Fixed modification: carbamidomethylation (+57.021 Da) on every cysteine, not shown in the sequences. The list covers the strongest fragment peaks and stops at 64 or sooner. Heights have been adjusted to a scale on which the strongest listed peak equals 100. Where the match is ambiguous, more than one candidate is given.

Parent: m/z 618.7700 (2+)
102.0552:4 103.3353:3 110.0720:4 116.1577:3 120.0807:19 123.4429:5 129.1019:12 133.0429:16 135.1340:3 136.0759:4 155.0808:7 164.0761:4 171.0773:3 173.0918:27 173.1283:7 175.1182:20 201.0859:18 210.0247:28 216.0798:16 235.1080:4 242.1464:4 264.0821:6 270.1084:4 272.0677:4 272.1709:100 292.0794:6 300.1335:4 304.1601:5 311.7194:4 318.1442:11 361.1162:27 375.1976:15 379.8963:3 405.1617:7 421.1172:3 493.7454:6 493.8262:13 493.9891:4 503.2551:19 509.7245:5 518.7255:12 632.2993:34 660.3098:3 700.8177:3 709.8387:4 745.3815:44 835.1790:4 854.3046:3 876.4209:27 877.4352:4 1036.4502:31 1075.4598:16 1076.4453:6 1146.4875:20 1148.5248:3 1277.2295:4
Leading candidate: AECMLQ[Deamidated]QAER [confident, 98%]
Modifications: deamidation on Q6; Elemental formula: C48H81N15O19S2; Species: Homo sapiens; Stretches of unproven order: A1-E2
Fragment ions:
* 745.3815 = y6
* 632.2993 = y5
* 1036.4502 = y8
* 173.0918 = a2
* 876.4209 = y7
* 361.1162 = b3
* 175.1182 = y1
* 503.2551 = y4
* 201.0859 = b2
* 133.0429 = C(cam) immonium
* 375.1976 = y3
* 518.7255 = y8(2+)
* 405.1617 = int CML
* 264.0821 = int CM-CO
* 292.0794 = int CM
* 509.7245 = y8-H2O(2+)
* 304.1601 = y2
* 102.0552 = E immonium
* 421.1172 = int ECM

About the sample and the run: Species of origin: Homo sapiens. The study asks which proteins released by acute myeloid leukemia blasts, either as soluble secreted factors or in extracellular vesicles such as exosomes, might mediate apoptosis resistance as measured by the Anti-Apoptotic Index. This part holds 10 runs in two series (A and B, five each). The sample: clinical group: acute myeloid leukemia; method: Q Exactive LC-MS/MS. The proteins underwent trypsin digestion. For these spectra the fragmentation method was HCD.